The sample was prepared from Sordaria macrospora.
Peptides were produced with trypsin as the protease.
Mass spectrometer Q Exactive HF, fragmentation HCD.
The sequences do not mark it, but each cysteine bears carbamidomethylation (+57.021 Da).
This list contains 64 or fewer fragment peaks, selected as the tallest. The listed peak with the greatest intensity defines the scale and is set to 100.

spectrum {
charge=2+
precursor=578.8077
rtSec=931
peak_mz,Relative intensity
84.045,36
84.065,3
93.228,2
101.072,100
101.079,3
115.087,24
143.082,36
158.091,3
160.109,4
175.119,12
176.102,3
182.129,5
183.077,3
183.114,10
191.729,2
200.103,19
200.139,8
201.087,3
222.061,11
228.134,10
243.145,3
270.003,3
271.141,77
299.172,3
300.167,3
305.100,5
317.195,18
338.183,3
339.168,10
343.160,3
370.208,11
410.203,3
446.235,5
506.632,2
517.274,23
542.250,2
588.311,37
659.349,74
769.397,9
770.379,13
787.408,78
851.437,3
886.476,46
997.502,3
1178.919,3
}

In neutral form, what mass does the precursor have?
A neutral mass of 1155.601 Da follows from (m/z − 1.00728) × 2.

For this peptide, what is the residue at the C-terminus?
R, that is, arginine.

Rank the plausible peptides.
AAQVQAAAEAAR
Match confidence: very strong, 99%

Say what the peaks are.
84.045 imm. E-H2O
101.072 imm. Q
115.087 a2
143.082 b2
158.091 y1-NH3
175.119 y1
183.077 internal-AE-H2O
200.103 internal-AQ
200.139 internal-QV-CO
201.087 internal-AE
228.134 internal-QV
243.145 a3
271.141 b3
299.172 internal-AQV
300.167 y3-NH3
317.195 y3
343.160 internal-AAAE
370.208 b4
446.235 y4
517.274 y5
588.311 y6
659.349 y7
769.397 y8-H2O
770.379 y8-NH3
787.408 y8
886.476 y9
997.502 y10-NH3